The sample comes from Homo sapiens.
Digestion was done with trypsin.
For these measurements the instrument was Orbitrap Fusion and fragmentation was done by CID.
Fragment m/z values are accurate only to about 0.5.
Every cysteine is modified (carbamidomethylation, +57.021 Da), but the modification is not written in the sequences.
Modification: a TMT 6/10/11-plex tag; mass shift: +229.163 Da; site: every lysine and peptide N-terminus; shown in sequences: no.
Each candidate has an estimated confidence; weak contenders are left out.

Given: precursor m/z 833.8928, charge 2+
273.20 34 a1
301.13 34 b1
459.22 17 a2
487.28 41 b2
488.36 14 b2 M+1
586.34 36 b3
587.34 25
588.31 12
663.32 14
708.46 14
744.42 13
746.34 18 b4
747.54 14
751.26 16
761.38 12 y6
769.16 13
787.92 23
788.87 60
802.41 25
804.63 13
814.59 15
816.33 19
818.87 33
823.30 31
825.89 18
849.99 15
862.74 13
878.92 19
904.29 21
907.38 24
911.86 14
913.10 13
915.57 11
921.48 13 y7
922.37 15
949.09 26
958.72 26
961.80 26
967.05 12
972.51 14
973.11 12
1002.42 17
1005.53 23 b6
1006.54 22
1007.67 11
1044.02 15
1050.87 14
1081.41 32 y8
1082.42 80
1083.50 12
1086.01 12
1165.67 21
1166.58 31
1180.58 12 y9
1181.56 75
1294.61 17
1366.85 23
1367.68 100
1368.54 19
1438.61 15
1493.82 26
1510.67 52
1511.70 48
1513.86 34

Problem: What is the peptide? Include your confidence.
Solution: AWVCCVCQQAR - 99%